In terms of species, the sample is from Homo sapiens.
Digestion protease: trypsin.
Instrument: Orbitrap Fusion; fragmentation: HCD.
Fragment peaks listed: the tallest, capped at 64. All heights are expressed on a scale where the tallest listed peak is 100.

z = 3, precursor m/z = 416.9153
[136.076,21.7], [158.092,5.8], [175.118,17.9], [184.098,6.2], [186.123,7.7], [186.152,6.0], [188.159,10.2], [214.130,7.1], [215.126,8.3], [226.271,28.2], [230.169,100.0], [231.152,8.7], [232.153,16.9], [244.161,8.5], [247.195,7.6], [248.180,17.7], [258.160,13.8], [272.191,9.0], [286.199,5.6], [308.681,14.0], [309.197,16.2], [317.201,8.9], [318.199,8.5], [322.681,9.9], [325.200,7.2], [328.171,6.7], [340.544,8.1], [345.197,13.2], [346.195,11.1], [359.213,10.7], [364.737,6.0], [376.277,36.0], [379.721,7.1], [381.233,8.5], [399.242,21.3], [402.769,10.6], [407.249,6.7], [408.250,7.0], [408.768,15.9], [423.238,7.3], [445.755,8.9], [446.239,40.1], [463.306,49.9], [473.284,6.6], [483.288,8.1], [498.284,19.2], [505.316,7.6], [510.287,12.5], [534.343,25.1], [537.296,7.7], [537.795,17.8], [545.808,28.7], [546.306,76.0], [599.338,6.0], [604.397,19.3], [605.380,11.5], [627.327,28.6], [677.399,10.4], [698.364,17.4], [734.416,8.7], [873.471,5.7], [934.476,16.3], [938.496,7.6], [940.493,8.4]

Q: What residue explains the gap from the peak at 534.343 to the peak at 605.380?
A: The distance between the peaks is 71.037, which fits the residue mass of alanine (A), 71.037.

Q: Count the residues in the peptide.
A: 7 residues.

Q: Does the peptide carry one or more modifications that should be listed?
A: Yes, the peptide is modified: a TMT 6/10/11-plex tag on the N-terminus and a TMT 6/10/11-plex tag on K7.

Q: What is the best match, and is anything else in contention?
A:
1. (tmt)-EREAASK(tmt), 99%

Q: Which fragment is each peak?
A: 230.169 whole tag | 258.160 b(2)++ | 322.681 b(3)++ | 359.213 b(1) | 376.277 y(1) | 463.306 y(2) | 498.284 b(2)-NH3 | 534.343 y(3) | 605.380 y(4) | 627.327 b(3)-NH3 | 698.364 b(4)-NH3 | 734.416 y(5)

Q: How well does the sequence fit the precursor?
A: The calculated m/z comes out at 416.9153, for an error of +0.1 ppm.

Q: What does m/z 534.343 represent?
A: Assignment for m/z 534.343: y(3), i.e. the last 3 residues (ASK), charge 1+.